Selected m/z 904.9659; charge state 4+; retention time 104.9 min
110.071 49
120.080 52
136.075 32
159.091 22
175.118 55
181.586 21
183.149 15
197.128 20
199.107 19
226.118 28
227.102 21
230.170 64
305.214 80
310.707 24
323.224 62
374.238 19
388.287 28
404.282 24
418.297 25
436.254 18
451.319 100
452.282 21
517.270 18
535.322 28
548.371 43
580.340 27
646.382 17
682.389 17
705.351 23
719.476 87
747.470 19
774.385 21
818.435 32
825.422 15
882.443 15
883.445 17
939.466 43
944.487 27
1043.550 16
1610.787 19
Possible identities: {"[TMTpro]-FGAMGGGGPSAAGGGTPQPTATPTLNQLLTSPSSAR": "90%"}
Intensity explained: 31%; Bond coverage: 9 of 35; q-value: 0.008; Observed mass: 3615.834 Da; Stretches of unproven order: G2-A3, M4-G6, P9-L28, T30-S31, P32-A35
Fragment annotation:
ion	m/z
immonium F	120.080
y(1)	175.118
tag ion	305.214
b(1)	452.282
y(5)	517.270
b(3)	580.340
y(7)	705.351
y(8)	818.435
b(6)	825.422
b(7)	882.443
b(7) isotope	883.445
b(8)	939.466

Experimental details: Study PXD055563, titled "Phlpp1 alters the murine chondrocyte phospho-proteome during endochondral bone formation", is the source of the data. Source organism: Mus musculus. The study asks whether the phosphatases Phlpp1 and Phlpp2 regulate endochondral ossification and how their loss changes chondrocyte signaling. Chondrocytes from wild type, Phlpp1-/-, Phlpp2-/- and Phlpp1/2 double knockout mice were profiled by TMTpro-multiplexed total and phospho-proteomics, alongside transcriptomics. Conditions of this sample: material: chondrocytes; extract: total protein (unenriched); fraction: 01. The peptides result from digestion with trypsin. Mass spectrometer used: Orbitrap Fusion Lumos.